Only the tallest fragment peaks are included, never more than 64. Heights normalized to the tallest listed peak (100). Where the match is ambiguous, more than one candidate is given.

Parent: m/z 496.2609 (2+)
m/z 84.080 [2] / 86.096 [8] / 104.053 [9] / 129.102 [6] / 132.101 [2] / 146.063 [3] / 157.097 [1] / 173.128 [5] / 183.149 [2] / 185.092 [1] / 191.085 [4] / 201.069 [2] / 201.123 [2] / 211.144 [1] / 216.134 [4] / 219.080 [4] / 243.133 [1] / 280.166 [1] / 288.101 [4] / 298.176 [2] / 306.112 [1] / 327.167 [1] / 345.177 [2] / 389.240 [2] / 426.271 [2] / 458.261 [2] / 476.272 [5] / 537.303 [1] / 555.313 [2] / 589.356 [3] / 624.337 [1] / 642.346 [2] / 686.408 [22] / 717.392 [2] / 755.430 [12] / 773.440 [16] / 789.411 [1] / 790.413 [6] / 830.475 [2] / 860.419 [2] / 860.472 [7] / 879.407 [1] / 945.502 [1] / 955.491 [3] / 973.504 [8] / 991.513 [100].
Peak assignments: 84.08 Imm-K-NH3; 86.10 Imm-L/I; 104.05 Imm-M; 132.10 y1; 191.09 a2; 201.07 b2-H2O; 219.08 b2; 243.13 y2-H2O; 280.17 int(SPL-H2O); 288.10 b3-H2O; 298.18 int(SPL); 306.11 b3; 327.17 int(SKE-H2O); 345.18 int(SKE); 389.24 y3; 426.27 int(PLSK); 458.26 y4-H2O; 476.27 y4; 555.31 int(PLSKE); 589.36 y5; 686.41 y6; 755.43 y7-H2O; 773.44 y7; 860.42 b8; 860.47 y8; 991.51 prec
Top hit: MSSPLSKEL 0.99
Modifications: none | Molecular formula: C42H74N10O15S | Bond coverage: 7 of 8 | Observed mass: 990.507 Da

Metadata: Species sampled: Homo sapiens. No protease was used to prepare these peptides. These spectra were measured on Orbitrap Fusion.